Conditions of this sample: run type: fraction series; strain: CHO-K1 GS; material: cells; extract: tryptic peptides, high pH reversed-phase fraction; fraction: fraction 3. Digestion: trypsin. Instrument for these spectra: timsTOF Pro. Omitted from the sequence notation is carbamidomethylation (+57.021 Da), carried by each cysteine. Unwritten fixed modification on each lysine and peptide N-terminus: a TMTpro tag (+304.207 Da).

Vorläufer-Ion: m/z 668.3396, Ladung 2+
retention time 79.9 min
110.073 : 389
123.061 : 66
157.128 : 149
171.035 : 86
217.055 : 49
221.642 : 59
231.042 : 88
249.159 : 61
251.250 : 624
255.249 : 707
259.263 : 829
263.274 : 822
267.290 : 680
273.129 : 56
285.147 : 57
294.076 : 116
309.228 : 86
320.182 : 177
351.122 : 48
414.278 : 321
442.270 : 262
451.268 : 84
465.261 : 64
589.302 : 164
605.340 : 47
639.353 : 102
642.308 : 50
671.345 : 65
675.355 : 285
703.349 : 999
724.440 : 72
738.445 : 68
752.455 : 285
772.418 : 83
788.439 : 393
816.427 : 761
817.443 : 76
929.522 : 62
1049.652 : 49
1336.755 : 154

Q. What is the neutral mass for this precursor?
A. 1334.665 Da, calculated as (m/z − 1.00728) × 2.

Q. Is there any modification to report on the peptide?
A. The answer is yes: oxidation on M2.

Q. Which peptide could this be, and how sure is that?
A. {"HM(ox)NLILCD": 0.99}

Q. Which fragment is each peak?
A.
- b3, 703.349
- b4, 816.427
- a4, 788.439
- imm H, 110.073
- a1, 414.278
- a3, 675.355
- b1, 442.270
- b2, 589.302
- y2, 294.076
- b3-CH4SO, 639.353
- b5 2+, 465.261
- b5, 929.522

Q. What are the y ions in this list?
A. y2.

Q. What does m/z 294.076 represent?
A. The peak at m/z 294.076 is the ion y2, which here means the last 2 residues (CD), charge 1+.

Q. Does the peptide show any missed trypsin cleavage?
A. No missed sites.

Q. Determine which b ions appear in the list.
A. b1, b2, b3, b4 and b5.